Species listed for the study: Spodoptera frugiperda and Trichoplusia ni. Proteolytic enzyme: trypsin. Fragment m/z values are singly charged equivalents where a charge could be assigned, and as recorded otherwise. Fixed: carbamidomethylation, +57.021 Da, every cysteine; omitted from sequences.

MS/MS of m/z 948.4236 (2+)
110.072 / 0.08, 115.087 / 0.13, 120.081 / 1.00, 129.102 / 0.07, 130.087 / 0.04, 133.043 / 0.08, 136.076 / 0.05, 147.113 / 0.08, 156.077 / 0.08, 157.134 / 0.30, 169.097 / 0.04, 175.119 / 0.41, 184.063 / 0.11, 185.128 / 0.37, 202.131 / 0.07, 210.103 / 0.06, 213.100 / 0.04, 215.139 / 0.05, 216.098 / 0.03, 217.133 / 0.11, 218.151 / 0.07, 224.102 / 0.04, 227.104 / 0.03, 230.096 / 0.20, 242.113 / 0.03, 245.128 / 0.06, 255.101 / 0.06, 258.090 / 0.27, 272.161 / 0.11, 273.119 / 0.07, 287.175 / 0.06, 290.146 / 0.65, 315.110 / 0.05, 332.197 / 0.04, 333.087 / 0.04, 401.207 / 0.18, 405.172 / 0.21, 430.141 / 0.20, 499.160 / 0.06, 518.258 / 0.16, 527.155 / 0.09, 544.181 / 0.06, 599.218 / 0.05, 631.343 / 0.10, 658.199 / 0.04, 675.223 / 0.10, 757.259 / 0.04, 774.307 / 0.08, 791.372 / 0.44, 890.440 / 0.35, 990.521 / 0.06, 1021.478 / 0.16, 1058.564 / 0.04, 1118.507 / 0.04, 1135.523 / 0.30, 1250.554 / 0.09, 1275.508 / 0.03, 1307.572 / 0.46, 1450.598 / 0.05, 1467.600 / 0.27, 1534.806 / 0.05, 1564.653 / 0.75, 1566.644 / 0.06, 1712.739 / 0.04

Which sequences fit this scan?
ALFPCGDNMVCIIDDR (confidence 0.99)

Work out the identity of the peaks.
120.081,immonium F
133.043,immonium C(cam)
157.134,a2
175.119,y1
185.128,b2
217.133,int(FP-CO)
230.096,int(PC-CO)
245.128,int(FP)
258.090,int(PC)
273.119,y2-NH3
290.146,y2
315.110,int(PCG)
332.197,b3
333.087,int(CGD)
405.172,y3
430.141,int(PCGD)
518.258,y4
544.181,int(PCGDN)
631.343,y5
675.223,int(PCGDNM)
791.372,y6
890.440,y7
1021.478,y8
1118.507,y9-NH3
1135.523,y9
1250.554,y10
1307.572,y11
1467.600,y12
1564.653,y13

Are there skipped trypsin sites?
Zero missed sites.

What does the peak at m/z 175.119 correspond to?
The peak at m/z 175.119 comes from y1, that is, the last residue (R), charge 1+.

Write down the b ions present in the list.
b2 and b3.